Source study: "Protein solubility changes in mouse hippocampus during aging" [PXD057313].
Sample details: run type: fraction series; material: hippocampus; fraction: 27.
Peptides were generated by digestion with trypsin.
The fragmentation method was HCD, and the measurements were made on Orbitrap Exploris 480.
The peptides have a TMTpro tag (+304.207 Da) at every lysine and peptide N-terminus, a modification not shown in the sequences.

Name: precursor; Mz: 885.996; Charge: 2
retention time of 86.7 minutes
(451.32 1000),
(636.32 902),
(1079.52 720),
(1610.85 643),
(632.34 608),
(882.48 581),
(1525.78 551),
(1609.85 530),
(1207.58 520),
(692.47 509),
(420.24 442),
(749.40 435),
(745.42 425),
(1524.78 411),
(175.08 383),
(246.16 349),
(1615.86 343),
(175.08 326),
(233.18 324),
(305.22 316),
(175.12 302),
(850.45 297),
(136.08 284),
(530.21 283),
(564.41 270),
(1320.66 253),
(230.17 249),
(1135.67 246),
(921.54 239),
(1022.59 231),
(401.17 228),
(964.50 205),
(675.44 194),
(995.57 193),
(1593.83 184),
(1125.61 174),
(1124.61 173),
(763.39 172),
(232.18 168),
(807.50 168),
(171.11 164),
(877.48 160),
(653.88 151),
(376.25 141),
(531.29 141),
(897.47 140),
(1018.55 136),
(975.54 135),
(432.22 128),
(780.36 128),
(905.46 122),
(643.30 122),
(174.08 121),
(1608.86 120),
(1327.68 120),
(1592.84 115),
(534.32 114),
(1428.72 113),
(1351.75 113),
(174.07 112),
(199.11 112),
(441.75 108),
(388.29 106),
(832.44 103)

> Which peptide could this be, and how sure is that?
DTDLTNDQIK
Confidence: 99%

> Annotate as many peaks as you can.
305.22 [whole tag]; 420.24 [b1]; 451.32 [y1]; 564.41 [y2]; 636.32 [b3]; 675.44 [y3-NH3]; 692.47 [y3]; 749.40 [b4]; 807.50 [y4]; 832.44 [b5-H2O]; 850.45 [b5]; 877.48 [precursor-NH3^2]; 921.54 [y5]; 964.50 [b6]; 1022.59 [y6]; 1079.52 [b7]; 1135.67 [y7]; 1207.58 [b8]; 1320.66 [b9]; 1351.75 [y9]